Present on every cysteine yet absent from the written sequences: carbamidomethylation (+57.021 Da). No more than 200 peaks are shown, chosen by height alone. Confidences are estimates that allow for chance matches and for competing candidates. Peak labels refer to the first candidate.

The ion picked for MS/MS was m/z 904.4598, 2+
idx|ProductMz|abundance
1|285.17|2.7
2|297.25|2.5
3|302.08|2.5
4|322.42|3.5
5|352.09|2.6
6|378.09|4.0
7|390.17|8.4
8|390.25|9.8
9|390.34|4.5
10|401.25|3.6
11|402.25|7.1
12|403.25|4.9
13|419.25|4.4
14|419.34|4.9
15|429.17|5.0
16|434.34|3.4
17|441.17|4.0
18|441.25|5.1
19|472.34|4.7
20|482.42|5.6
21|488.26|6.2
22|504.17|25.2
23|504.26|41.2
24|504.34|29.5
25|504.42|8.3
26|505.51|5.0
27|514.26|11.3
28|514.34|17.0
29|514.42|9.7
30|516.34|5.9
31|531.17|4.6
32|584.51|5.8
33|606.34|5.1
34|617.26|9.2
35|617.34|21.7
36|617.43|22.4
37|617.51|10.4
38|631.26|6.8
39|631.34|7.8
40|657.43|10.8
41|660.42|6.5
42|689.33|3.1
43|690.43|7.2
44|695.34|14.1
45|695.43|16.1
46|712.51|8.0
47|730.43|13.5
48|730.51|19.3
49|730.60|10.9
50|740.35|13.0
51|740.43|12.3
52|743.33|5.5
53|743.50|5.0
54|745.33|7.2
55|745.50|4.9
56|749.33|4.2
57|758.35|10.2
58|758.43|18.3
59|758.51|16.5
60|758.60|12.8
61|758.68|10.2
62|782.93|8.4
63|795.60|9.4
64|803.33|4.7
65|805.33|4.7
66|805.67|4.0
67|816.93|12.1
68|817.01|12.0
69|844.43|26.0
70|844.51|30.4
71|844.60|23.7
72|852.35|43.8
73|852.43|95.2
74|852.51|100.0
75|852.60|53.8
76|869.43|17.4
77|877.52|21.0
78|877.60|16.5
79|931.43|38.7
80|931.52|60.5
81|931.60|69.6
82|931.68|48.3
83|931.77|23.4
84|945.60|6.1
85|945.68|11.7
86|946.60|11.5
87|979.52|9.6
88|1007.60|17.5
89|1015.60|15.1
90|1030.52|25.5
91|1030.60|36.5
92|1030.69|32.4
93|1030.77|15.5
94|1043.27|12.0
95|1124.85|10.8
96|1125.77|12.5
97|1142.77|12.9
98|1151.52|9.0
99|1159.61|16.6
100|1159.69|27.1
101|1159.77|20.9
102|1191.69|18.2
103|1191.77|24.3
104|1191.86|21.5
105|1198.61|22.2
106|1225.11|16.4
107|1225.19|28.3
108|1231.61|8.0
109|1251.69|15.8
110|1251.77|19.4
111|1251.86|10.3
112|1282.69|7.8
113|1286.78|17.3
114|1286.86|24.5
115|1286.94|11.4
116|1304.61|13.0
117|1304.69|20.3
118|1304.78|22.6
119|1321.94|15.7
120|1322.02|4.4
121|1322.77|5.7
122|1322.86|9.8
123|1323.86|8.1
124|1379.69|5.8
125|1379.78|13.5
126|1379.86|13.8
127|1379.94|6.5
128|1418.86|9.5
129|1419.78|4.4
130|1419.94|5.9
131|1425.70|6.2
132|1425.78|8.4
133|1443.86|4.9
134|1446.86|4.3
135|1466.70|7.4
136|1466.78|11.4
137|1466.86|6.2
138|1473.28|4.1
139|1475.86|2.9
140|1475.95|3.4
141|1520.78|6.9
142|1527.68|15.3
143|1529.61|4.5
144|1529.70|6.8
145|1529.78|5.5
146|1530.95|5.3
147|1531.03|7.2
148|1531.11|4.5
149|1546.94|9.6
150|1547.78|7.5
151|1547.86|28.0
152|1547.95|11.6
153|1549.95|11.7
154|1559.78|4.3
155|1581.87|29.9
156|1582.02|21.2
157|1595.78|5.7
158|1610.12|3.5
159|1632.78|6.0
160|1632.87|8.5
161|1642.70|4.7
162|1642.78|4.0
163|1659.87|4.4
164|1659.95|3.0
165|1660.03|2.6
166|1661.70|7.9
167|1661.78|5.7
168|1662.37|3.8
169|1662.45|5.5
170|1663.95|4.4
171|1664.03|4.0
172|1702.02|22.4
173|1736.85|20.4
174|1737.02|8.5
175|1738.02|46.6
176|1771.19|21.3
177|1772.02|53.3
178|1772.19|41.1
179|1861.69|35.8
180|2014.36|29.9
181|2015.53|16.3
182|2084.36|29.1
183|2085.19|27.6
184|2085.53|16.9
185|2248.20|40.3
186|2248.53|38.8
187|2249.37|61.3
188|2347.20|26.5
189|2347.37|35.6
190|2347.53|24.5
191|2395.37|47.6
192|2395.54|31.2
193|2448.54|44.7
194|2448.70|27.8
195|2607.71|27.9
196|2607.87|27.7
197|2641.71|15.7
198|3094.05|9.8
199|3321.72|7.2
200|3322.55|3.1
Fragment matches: 931.60 -> y8, 504.26 -> y4, 1030.60 -> y9, 844.51 -> y7, 1581.87 -> y14, 1547.86 -> b14, 1159.69 -> y10, 1286.86 -> b12-H2O, 1191.77 -> b11, 1304.78 -> b12, 617.43 -> y5, 877.52 -> b8, 730.51 -> y6, 1379.86 -> y12, 1466.78 -> y13, 390.25 -> y3, 1418.86 -> b13, 712.51 -> y6-H2O, 1661.70 -> b15, 631.34 -> b6-H2O, 690.43 -> y12^2, 1529.70 -> b14-H2O, 429.17 -> b4, 1419.78 -> b13 13C, 401.25 -> a4
Shortlist:
* IIDSGYEVSNLINENK [very likely, 90%]
Molecular formula: C78H126N20O29
Monoisotopic mass: 1806.9000 Da
Precursor mass error: +2.8 ppm
Intensity explained: 16%
Bonds covered: 13 of 15
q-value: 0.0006
Cleavage: one end was not made by the enzyme

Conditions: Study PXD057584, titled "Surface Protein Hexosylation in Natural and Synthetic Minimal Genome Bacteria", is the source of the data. The study's record names Mycoplasmoides genitalium G37 and Mycoplasma mycoides subsp. capri str. GM12. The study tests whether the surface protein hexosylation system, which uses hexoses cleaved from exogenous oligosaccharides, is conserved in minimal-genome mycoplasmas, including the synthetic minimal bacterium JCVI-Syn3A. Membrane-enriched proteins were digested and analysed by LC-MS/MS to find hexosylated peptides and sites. Sample details: strain: JCVI-Syn3A; material: membrane-enriched cell fraction; genotype: synthetic minimal genome; medium: SP4 medium with 3 mg/mL maltose; time: stationary phase; extract: trypsin/Lys-C digest, C18 cleanup. The protease used was trypsin. Recorded on LTQ Orbitrap Velos Pro. The fragment scans are low resolution (about ±0.5 m/z).